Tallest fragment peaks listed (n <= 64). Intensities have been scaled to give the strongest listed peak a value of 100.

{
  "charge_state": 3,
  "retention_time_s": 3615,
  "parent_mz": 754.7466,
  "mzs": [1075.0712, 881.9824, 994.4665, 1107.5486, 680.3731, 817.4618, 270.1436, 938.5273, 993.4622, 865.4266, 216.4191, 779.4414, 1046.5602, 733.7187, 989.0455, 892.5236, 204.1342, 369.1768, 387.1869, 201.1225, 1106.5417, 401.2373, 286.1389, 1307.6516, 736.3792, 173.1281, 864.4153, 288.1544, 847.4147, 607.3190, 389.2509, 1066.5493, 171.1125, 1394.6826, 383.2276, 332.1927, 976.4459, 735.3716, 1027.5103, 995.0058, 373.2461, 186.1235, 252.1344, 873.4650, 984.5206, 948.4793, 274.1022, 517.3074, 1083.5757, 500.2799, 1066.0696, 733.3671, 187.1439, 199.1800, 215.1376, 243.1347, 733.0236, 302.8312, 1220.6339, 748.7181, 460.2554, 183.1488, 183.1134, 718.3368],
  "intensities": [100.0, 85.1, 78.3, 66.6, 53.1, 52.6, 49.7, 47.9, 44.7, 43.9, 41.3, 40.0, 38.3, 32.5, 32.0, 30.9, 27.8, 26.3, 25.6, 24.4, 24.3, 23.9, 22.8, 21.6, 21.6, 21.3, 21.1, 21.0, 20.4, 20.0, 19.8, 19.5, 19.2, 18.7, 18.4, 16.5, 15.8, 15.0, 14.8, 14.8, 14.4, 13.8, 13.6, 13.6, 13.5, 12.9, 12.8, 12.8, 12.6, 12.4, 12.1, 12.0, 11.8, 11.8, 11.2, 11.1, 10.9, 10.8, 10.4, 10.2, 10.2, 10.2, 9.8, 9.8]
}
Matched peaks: 204.1342 is y2, 389.2509 is y4, 517.3074 is y5, 680.3731 is y6, 779.4414 is y7, 892.5236 is y8, 817.4618 is y15^2, 881.9824 is y16^2, 938.5273 is y17^2, 989.0455 is y18^2, 1046.5602 is y19^2, 1075.0712 is y20^2, 171.1125 is b2, 286.1389 is b3, 387.1869 is b4, 873.4650 is b16^2, 186.1235 is y2-18, 1066.0696 is y20-18^2, 1066.5493 is y20-17^2, 369.1768 is b4-18, 187.1439 is TI-28 internal, 215.1376 is TI internal, 243.1347 is IE internal, 274.1022 is GDT internal
Best candidate: IGDTIEFRGPNGLLVYQGKGK - 99%
Calculated monoisotopic mass: 2261.2168 Da
Mass error: +0.5 ppm
Intensity explained: 46%
Bonds covered: 12 of 20
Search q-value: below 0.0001
Protein: NADH-cytochrome b5 reductase 3 (Cyb5r3, Q9DCN2)
Location: 136-156
Taxon: Mus musculus
Observed mass: 2261.218 Da
Stretches of unproven order: F7-L13, G18-K19, G20-K21
Likely interfering peptide: ISSLLEEQFQQGK/2 at m/z 753.89, with 201.1225 is b2, 288.1544 is b3, 332.1927 is y3, 401.2373 is b4, 607.3190 is y5, 864.4153 is y7, 993.4622 is y8, 1106.5417 is y9

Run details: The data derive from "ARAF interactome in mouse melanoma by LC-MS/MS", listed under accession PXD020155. Source organism: Mus musculus. Experimental condition: strain: NRAS-mutated mouse melanoma cells; material: cultured melanoma cells; medium: HAM F-12 with 10% fetal bovine serum; extract: anti-ARAF immunoprecipitation, on-bead tryptic digest. Proteins were subjected to digestion with trypsin. Spectra were acquired by HCD fragmentation; the instrument was Q Exactive HF-X.